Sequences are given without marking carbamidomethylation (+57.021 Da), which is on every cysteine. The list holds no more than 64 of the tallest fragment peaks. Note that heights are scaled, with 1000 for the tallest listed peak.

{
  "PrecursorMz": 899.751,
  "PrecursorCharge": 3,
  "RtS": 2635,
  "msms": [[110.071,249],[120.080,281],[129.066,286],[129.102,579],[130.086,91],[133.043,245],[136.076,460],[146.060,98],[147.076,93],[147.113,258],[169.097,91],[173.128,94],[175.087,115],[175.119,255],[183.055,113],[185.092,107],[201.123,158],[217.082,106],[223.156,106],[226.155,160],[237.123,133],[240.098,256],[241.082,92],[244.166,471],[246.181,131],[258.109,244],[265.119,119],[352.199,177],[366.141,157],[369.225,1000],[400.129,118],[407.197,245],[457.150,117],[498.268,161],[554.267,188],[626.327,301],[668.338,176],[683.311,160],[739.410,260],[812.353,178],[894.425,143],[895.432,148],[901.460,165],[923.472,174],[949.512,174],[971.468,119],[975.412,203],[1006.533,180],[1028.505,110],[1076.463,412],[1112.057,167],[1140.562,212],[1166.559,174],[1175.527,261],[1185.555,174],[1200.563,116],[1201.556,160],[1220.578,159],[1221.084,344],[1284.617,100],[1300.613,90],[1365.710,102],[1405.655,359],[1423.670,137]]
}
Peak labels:
ion	m/z
y1-H2O	129.102
y2	244.166
Imm-Y	136.076
y8	1076.463
b13-H2O	1405.655
y21^2 isotope	1221.084
Imm-F	120.080
y9	1175.527
y1	147.113
b2-H2O	240.098
Imm-C(cam)	133.043
y3	407.197
b2	258.109
y20^2	1140.562
y7	975.412
y4	554.267
y6	812.353
y19^2	1112.057
y5	683.311
y2-H2O	226.155
y21^2	1220.578
int. VT	201.123
b8-H2O isotope	895.432
b8-H2O	894.425
b13	1423.670
int. TY-CO	237.123
int. TY	265.119
y16^2	971.468
b3-H2O	400.129
b4-H2O	457.150
y22^2	1284.617
int. VT-CO	173.128
b2-NH3	241.082
int. PA	169.097
y1-NH3	130.086
Hits: {"EQCGPALRPIEGDVVTYEEFM(diox)PK": "90%"}
Elemental formula: C117H181N29O40S2
Calculated mass: 2696.2462 Da
Intensity explained: 58%
Backbone bonds with an ion: 15 of 22
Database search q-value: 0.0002
Precursor neutral mass: 2696.231 Da
Residues the ladder does not order: P5-L7, R8-D13

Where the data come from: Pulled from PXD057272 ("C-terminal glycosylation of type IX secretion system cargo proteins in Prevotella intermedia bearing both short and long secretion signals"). The sample originates from Prevotella intermedia ATCC 25611 = DSM 20706. Conditions of this sample: strain: ATCC 25611; medium: brain-heart infusion and tryptic soy broth with hemin, vitamin K and cysteine; time: 24 h growth. The protease used was trypsin. MS instrument: Orbitrap Fusion Lumos.